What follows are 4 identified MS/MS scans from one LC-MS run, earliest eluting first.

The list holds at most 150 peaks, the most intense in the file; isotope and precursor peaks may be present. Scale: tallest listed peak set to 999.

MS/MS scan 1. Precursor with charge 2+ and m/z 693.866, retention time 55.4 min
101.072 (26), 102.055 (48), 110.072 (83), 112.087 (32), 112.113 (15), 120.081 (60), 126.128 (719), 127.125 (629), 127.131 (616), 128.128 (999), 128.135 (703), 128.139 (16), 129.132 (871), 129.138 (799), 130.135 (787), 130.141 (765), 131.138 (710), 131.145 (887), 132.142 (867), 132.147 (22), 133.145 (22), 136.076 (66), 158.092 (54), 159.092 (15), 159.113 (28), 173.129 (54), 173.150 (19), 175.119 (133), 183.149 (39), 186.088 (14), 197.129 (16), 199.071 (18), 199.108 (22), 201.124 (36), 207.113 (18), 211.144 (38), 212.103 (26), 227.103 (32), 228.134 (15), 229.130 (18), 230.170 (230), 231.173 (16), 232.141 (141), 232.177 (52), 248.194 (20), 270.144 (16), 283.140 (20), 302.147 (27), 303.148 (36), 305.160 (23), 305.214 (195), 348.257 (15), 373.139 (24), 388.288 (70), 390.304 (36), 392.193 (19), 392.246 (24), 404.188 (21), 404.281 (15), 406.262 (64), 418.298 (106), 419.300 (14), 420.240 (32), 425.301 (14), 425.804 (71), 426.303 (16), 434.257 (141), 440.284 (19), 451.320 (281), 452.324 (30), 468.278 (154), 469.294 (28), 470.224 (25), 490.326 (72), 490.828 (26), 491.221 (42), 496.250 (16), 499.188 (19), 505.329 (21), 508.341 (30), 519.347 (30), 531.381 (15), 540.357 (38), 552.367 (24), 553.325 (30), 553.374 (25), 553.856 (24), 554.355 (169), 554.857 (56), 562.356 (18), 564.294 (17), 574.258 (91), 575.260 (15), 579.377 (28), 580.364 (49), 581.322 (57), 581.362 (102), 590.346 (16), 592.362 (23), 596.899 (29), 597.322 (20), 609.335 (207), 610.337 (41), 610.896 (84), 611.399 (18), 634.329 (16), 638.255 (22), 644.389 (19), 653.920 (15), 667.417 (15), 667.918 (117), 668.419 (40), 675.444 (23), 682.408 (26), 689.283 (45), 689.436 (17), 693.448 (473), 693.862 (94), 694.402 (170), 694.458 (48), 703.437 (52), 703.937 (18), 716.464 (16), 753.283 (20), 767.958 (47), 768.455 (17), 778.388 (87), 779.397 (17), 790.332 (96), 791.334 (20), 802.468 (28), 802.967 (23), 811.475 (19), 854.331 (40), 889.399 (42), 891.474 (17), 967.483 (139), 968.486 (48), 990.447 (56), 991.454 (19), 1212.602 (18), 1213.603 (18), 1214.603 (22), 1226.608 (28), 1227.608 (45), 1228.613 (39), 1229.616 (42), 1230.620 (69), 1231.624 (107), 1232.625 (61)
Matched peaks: imm R-NH3 at 112.087; imm F at 120.081; tag reporter at 126.128; tag reporter at 127.125; tag reporter at 127.131; tag reporter at 128.128; tag reporter at 128.135; tag reporter at 128.139; tag reporter at 129.132; tag reporter at 129.138; tag reporter at 130.135; tag reporter at 130.141; tag reporter at 131.138; tag reporter at 131.145; tag reporter at 132.142; tag reporter at 132.147; tag reporter at 133.145; y1-NH3 at 158.092; y1 at 175.119; y2-NH3 at 305.160; intact tag at 305.214; y3-NH3 at 392.193; a1 at 392.246; b1 at 420.240; y4 at 496.250; b3 at 564.294; y5 at 609.335; y5 isotope at 610.337; precursor++ at 693.862; b5 at 778.388; b5 isotope at 779.397; b6 at 891.474; y9 at 967.483; y9 isotope at 968.486; b9 at 1212.602; b9 isotope at 1213.603; b9 2nd isotope at 1214.603
Match: [TMTpro]-DGSVDLSSFR
Reliability: 0.98
Molecular formula: C53[13C]7H96N14[15N]2O21; Share of listed intensity explained: 66%

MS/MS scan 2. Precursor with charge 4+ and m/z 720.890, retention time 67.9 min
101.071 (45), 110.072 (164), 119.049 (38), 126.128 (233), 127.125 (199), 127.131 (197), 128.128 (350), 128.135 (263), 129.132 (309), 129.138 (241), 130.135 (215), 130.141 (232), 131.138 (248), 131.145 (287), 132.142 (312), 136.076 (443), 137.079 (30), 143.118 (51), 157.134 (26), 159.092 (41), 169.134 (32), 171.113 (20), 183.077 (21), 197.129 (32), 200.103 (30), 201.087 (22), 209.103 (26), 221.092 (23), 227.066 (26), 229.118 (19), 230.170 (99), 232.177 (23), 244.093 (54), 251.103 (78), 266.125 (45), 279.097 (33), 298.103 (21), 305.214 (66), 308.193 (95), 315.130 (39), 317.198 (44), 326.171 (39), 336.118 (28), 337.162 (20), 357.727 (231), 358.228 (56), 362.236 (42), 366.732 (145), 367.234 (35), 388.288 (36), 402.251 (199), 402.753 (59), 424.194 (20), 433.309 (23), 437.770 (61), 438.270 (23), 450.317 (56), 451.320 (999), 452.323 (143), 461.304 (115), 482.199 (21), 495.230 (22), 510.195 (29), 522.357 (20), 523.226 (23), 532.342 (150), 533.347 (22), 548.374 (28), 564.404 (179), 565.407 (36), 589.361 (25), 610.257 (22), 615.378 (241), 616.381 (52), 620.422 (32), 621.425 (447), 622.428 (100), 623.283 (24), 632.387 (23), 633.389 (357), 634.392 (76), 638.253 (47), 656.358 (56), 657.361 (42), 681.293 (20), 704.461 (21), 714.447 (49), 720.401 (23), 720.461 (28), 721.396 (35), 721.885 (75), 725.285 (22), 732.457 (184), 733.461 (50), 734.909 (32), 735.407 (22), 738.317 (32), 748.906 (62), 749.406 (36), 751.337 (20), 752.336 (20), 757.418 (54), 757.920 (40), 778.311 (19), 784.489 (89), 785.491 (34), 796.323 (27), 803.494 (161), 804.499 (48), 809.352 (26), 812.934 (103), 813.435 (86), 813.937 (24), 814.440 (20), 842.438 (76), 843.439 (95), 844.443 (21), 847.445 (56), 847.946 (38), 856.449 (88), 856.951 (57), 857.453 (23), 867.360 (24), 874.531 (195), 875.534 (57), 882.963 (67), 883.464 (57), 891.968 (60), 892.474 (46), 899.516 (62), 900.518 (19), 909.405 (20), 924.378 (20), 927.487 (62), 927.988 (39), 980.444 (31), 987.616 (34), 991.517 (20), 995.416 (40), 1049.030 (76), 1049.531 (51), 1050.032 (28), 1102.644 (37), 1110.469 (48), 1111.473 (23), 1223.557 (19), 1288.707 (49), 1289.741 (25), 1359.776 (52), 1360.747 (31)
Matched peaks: imm Q at 101.071; imm H at 110.072; tag reporter at 126.128; tag reporter at 127.125; tag reporter at 127.131; tag reporter at 128.128; tag reporter at 128.135; tag reporter at 129.132; tag reporter at 129.138; tag reporter at 130.135; tag reporter at 130.141; tag reporter at 131.138; tag reporter at 131.145; tag reporter at 132.142; imm Y at 136.076; imm Y isotope at 137.079; int. VA-CO at 143.118; int. VA at 171.113; int. AQ at 200.103; int. AH at 209.103; int. YG at 221.092; int. ID at 229.118; int. QD at 244.093; int. DY-CO at 251.103; int. HQ at 266.125; int. DY at 279.097; intact tag at 305.214; int. AQD at 315.130; int. DYG at 336.118; int. AHQ at 337.162; b1 at 362.236; int. AHQS at 424.194; a2 at 433.309; y1 at 451.320; y1 isotope at 452.323; b2 at 461.304; b3 at 532.342; b3 isotope at 533.347; y2 at 564.404; y2 isotope at 565.407; b4-H2O at 615.378; b4-H2O isotope at 616.381; y3 at 621.425; y3 isotope at 622.428; b4 at 633.389; b4 isotope at 634.392; a5 at 704.461; b5-H2O at 714.447; b5 at 732.457; b5 isotope at 733.461; b13++ at 748.906; b13++ isotope at 749.406; y4 at 784.489; y4 isotope at 785.491; b6 at 803.494; b6 isotope at 804.499; b14++ at 812.934; b14++ isotope at 813.435; b14++ 2nd isotope at 813.937; b14++ 3rd isotope at 814.440; b15-H2O++ at 847.445; b15-H2O++ isotope at 847.946; b15++ at 856.449; b15++ isotope at 856.951; b15++ 2nd isotope at 857.453; b7 at 874.531; b7 isotope at 875.534; b16-H2O++ at 882.963; b16-H2O++ isotope at 883.464; b16++ at 891.968; b16++ isotope at 892.474; y5 at 899.516; y5 isotope at 900.518; b17++ at 927.487; b17++ isotope at 927.988; b8 at 987.616; b18++ at 991.517; b19++ at 1049.030; b19++ isotope at 1049.531; b19++ 2nd isotope at 1050.032; b9 at 1102.644; b11 at 1288.707
Match: [TMTpro]-GVATVAAIDADAHQSAAQDYGIK[TMTpro]
Reliability: 0.99
Molecular formula: C113[13C]14H204N30[15N]4O41; Share of listed intensity explained: 77%

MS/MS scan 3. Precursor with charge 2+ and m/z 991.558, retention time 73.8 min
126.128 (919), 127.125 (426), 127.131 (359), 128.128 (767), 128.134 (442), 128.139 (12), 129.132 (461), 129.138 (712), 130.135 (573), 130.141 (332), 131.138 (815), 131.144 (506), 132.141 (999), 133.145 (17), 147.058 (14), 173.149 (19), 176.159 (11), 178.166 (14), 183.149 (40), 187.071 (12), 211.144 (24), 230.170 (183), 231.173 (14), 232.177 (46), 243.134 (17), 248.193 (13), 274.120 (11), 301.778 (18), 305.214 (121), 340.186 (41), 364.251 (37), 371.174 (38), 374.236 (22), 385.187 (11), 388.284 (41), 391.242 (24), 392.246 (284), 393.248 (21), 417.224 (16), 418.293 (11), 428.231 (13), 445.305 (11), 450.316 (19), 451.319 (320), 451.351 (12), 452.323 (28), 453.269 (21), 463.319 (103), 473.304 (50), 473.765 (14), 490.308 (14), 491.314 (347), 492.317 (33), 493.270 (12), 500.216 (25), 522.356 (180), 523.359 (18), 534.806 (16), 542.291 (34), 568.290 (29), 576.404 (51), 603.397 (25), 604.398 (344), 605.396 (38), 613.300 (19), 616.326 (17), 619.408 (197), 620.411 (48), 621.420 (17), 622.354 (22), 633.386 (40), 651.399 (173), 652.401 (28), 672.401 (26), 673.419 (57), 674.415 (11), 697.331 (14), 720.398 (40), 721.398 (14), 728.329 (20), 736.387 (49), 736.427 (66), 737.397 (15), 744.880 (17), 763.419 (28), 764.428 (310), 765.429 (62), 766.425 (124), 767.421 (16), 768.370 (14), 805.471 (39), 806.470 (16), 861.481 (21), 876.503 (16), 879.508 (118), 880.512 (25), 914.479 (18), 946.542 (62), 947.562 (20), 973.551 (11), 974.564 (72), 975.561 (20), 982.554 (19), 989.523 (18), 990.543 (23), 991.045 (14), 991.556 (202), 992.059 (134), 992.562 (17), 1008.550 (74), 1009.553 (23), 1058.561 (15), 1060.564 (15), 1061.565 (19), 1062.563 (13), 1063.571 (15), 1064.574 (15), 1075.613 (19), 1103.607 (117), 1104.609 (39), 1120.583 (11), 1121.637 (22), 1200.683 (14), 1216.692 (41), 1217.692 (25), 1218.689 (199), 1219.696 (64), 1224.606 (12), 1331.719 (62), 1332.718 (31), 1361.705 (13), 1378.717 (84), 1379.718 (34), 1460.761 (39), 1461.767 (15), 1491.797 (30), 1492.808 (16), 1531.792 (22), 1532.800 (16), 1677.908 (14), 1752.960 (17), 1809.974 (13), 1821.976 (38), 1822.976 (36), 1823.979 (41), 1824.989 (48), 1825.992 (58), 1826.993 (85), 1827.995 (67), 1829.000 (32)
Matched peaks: tag reporter at 126.128; tag reporter at 127.125; tag reporter at 127.131; tag reporter at 128.128; tag reporter at 128.134; tag reporter at 128.139; tag reporter at 129.132; tag reporter at 129.138; tag reporter at 130.135; tag reporter at 130.141; tag reporter at 131.138; tag reporter at 131.144; tag reporter at 132.141; tag reporter at 133.145; int. PL-CO at 183.149; int. PL at 211.144; int. LE at 243.134; int. IC[Carbamidomethyl] at 274.120; intact tag at 305.214; int. PLE at 340.186; a1 at 364.251; int. IC[Carbamidomethyl]P at 371.174; b1 at 392.246; b1 isotope at 393.248; y1 at 451.319; y1 isotope at 452.323; int. PLEL at 453.269; a2 at 463.319; b2-H2O at 473.304; b2 at 491.314; b2 isotope at 492.317; int. C[Carbamidomethyl]PLE at 500.216; y2 at 522.356; y2 isotope at 523.359; a3 at 576.404; b3 at 604.398; b3 isotope at 605.396; y3-H2O at 633.386; y3 at 651.399; y3 isotope at 652.401; b4 at 764.428; b4 isotope at 765.429; y4 at 766.425; y4 isotope at 767.421; b5 at 861.481; y5 at 879.508; y5 isotope at 880.512; b6 at 974.564; b6 isotope at 975.561; precursor-H2O++ at 982.554; precursor++ at 991.556; precursor++ isotope at 992.059; precursor++ 2nd isotope at 992.562; y6 at 1008.550; y6 isotope at 1009.553; a7 at 1075.613; b7 at 1103.607; b7 isotope at 1104.609; y7 at 1121.637; y8-H2O at 1200.683; b8 at 1216.692; b8 isotope at 1217.692; y8 at 1218.689; y8 isotope at 1219.696; b9 at 1331.719; b9 isotope at 1332.718; y9 at 1378.717; y9 isotope at 1379.718; b10 at 1460.761; b10 isotope at 1461.767; y10 at 1491.797; y10 isotope at 1492.808; b11 at 1531.792; b11 isotope at 1532.800
Match: [TMTpro]-SVIC[Carbamidomethyl]PLELDEAK[TMTpro]
Reliability: 0.99
Molecular formula: C75[13C]14H150N16[15N]4O27S; Share of listed intensity explained: 85%

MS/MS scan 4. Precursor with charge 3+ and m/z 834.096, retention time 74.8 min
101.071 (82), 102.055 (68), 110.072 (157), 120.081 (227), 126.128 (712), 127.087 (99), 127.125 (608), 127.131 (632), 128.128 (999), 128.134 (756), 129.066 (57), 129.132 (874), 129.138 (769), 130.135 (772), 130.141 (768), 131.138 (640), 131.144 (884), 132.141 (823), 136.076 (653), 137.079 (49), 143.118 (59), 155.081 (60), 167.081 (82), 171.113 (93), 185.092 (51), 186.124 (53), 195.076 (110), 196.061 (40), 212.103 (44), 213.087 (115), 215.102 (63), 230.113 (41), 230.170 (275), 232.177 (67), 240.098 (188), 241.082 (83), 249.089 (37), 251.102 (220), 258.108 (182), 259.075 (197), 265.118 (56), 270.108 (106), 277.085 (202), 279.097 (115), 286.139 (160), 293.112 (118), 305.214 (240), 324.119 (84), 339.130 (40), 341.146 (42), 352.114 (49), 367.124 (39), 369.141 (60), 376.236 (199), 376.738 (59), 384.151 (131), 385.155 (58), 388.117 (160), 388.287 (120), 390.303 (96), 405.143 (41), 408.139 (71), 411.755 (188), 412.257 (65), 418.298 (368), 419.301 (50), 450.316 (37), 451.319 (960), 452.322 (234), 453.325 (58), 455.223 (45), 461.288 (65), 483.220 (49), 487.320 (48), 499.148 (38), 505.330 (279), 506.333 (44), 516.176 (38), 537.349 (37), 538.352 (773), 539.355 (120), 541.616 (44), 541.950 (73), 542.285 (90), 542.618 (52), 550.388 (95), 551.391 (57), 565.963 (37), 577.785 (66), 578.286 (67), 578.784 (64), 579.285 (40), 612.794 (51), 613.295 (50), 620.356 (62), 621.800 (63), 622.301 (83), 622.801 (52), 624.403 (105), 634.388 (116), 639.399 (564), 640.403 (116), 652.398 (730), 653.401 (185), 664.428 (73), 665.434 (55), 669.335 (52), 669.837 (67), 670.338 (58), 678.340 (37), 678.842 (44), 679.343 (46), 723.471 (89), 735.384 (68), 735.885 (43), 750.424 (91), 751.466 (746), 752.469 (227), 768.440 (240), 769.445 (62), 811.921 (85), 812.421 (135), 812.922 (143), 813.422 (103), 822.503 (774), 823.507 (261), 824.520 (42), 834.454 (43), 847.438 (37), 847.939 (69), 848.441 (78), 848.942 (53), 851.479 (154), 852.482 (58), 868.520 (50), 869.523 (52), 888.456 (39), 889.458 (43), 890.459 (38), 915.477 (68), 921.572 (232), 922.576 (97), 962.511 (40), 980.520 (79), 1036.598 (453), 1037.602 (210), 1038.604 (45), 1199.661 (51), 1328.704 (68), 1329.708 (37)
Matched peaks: imm Q at 101.071; imm E at 102.055; imm F at 120.081; tag reporter at 126.128; tag reporter at 127.125; tag reporter at 127.131; tag reporter at 128.128; tag reporter at 128.134; tag reporter at 129.132; tag reporter at 129.138; tag reporter at 130.135; tag reporter at 130.141; tag reporter at 131.138; tag reporter at 131.144; tag reporter at 132.141; imm Y at 136.076; imm Y isotope at 137.079; int. VA-CO at 143.118; int. VA at 171.113; int. VD at 215.102; int. EQ-CO at 230.113; int. EQ-H2O at 240.098; int. EM[Oxidation]-CO at 249.089; int. DY-CO at 251.102; int. EQ at 258.108; int. EM[Oxidation]-H2O at 259.075; int. YE-CO at 265.118; int. EM[Oxidation] at 277.085; int. DY at 279.097; int. AVD at 286.139; int. YE at 293.112; intact tag at 305.214; a1 at 390.303; int. QEM[Oxidation] at 405.143; int. DYE at 408.139; b1 at 418.298; b1 isotope at 419.301; y1 at 451.319; y1 isotope at 452.322; y1 2nd isotope at 453.325; b2-H2O at 487.320; b2 at 505.330; b2 isotope at 506.333; y2 at 538.352; y2 isotope at 539.355; y7-H2O++ at 577.785; y7-H2O++ isotope at 578.286; y7-H2O++ 2nd isotope at 578.784; y7-H2O++ 3rd isotope at 579.285; a3 at 624.403; b3-H2O at 634.388; y3 at 639.399; y3 isotope at 640.403; b3 at 652.398; b3 isotope at 653.401; a4 at 723.471; y4-H2O at 750.424; b4 at 751.466; b4 isotope at 752.469; y4 at 768.440; y4 isotope at 769.445; b5 at 822.503; b5 isotope at 823.507; y5-CH4SO at 851.479; y5-CH4SO isotope at 852.482; y5 at 915.477; b6 at 921.572; b6 isotope at 922.576; y6-CH4SO at 980.520; b7 at 1036.598; b7 isotope at 1037.602; b7 2nd isotope at 1038.604; b8 at 1199.661; b9 at 1328.704; b9 isotope at 1329.708
Match: [TMTpro]-LSFVAVDYEQEM[Oxidation]ETSK[TMTpro]
Reliability: 0.99
Molecular formula: C98[13C]14H176N20[15N]4O37S; Share of listed intensity explained: 80%

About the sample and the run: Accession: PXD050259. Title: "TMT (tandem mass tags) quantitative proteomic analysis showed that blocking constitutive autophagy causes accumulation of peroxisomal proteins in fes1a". Species sampled: Arabidopsis thaliana. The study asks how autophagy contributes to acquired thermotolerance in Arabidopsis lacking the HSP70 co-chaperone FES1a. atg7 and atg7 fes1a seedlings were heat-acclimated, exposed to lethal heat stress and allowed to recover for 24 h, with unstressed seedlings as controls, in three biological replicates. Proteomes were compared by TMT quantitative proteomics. Conditions of this sample: material: seedlings; medium: MS solid medium. The protease used was trypsin. The instrument was Q Exactive HF, and the fragmentation method was HCD.